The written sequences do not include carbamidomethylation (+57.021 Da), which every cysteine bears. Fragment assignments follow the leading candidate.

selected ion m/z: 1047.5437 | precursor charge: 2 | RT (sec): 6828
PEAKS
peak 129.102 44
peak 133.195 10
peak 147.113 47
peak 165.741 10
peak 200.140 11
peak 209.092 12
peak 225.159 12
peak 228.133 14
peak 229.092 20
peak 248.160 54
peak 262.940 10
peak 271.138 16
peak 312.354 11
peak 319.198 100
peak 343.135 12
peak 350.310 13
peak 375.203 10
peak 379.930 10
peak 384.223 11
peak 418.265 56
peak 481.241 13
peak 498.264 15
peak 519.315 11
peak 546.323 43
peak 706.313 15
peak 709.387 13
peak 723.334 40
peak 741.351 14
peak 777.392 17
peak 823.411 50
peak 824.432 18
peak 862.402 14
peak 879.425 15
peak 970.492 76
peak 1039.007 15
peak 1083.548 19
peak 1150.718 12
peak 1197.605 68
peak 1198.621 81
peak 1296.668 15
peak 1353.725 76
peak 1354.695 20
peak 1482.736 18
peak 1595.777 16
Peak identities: 147.113 y1 +K | 248.160 y2 +T | 319.198 y3 +A | 418.265 y4 +V | 546.323 y5 +Q | 709.387 y6 +Y | 970.492 y8 +FN | 1353.725 y12 | 384.223 b4 | 498.264 b5 +N | 129.102 y1-H2O | 481.241 b5-NH3 | 723.334 b7-NH3 | 879.425 b9-NH3 | 200.140 NI-CO internal | 228.133 NI internal | 229.092 NN internal | 271.138 GVN internal | 343.135 NNN internal | 375.203 NIF internal
Assignment: LGVNNNQGVNIFNYQVATK isolated at M+1 (65%); or LGVNNNQ(+0.98)GVNIFNYQVATK (15%)
Source protein: Rabankyrin-5 (ANKFY1, Q9P2R3)
Position in protein: 1070-1088

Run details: The sample was sourced from Homo sapiens. Conditions of this sample: strain: primary erythroid progenitor (CFU-E) cells; material: whole cell lysate; clinical group: healthy donor; treatment: unstimulated, growth factor deprived; method: label-free LC-MS/MS, Q Exactive. Digested with trypsin. Fragment ions were generated by HCD.